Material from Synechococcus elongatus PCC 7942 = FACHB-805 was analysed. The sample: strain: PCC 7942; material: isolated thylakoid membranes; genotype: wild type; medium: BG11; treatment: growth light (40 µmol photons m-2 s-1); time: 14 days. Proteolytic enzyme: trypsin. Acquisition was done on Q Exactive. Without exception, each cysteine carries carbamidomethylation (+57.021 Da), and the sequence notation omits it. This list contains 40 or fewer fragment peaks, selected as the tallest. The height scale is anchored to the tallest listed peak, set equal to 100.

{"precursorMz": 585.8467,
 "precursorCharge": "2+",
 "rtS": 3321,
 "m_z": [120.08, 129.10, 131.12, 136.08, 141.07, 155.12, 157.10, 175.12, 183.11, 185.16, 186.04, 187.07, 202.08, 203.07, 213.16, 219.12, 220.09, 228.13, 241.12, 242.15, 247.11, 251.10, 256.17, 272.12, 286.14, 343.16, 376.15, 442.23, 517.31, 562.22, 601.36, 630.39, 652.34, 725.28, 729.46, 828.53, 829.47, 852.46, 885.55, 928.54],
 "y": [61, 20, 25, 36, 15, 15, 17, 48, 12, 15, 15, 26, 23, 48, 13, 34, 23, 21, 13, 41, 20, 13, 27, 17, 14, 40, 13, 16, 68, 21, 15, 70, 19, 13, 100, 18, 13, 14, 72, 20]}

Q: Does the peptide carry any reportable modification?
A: No modification to report.

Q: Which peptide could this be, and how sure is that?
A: ADVGVVLGLATR
Assignment confidence: high

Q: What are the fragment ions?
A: y_7 = 729.46 | y_9 = 885.55 | y_6 = 630.39 | y_5 = 517.31 | y_1 = 175.12 | internal GLA = 242.15 | b_4 = 343.16 | internal VGV = 256.17 | b_2 = 187.07 | internal VG-CO = 129.10 | y_8 = 828.53 | internal VG = 157.10 | internal DVG = 272.12 | b_5 = 442.23 | internal VL-CO = 185.16 | b_3 = 286.14 | internal VL = 213.16

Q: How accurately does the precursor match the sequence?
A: The calculated m/z is 585.8457, so the error is +1.7 ppm.